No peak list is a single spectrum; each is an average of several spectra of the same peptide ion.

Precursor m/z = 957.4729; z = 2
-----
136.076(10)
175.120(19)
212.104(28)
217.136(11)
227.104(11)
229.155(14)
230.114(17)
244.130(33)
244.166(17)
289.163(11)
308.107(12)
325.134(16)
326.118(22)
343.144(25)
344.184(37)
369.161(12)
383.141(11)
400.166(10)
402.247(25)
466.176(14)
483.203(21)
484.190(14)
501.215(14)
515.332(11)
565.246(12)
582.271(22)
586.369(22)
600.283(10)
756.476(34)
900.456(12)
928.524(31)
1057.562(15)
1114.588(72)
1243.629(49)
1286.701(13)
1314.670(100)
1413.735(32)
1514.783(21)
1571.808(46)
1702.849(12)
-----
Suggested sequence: NPMGTVAEGEGDAVAILNR (firm)
Modifications: none
Calculated monoisotopic mass: 1912.9313 Da
Share of listed intensity explained: 77%
Bonds covered: 16 of 18
Order not fixed by the main ion series: G11-D12, A13-V14
Assignments:
-----
136.076(10) n/a
175.120(19) y1
212.104(28) b2
217.136(11) n/a
227.104(11) n/a
229.155(14) n/a
230.114(17) n/a
244.130(33) n/a
244.166(17) n/a
289.163(11) y2
308.107(12) n/a
325.134(16) b3-H2O
326.118(22) b3-NH3
343.144(25) b3
344.184(37) n/a
369.161(12) n/a
383.141(11) b4-NH3
400.166(10) b4
402.247(25) y3
466.176(14) n/a
483.203(21) b5-H2O
484.190(14) b5-NH3
501.215(14) b5
515.332(11) y4
565.246(12) n/a
582.271(22) b6-H2O
586.369(22) y5
600.283(10) b6
756.476(34) y7
900.456(12) y18 2+
928.524(31) y9
1057.562(15) y10
1114.588(72) y11
1243.629(49) y12
1286.701(13) n/a
1314.670(100) y13
1413.735(32) y14
1514.783(21) y15
1571.808(46) y16
1702.849(12) y17
-----

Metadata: The sample is from Escherichia coli. Peptide fragmentation: HCD.